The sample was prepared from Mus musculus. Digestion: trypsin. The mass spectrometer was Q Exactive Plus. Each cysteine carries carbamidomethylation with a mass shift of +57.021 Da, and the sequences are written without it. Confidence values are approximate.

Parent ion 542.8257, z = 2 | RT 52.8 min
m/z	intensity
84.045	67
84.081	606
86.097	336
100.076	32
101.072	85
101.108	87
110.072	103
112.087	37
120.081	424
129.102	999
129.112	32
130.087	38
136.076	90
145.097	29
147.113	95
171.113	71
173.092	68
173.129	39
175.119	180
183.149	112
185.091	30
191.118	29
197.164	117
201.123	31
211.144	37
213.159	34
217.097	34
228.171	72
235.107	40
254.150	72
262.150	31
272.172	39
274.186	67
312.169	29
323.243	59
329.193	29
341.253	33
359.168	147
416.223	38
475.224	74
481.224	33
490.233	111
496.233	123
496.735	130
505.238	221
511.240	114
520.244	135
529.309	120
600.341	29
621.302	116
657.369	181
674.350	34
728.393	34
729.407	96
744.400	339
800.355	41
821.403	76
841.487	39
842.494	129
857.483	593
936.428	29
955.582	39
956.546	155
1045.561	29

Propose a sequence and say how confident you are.
KVLSGALSPGR
Chance of being right: 99%

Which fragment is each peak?
84.081 → imm. K-NH3
86.097 → imm. L/I
101.108 → a1
112.087 → imm. R-NH3
129.112 → imm. R
175.119 → y1
211.144 → b2-NH3
228.171 → b2
312.169 → y3-NH3
323.243 → b3-H2O
329.193 → y3
341.253 → b3
416.223 → y4
529.309 → y5
600.341 → y6
657.369 → y7
744.400 → y8
857.483 → y9
956.546 → y10

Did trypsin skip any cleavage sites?
It contains 1, located after K1.

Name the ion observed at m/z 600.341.
Peak m/z 600.341 -> y6: the last 6 residues (ALSPGR), charge 1+.

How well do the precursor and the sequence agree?
A theoretical m/z of 542.8273 puts the error at -2.9 ppm.

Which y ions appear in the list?
y1, y3, y4, y5, y6, y7, y8, y9 and y10.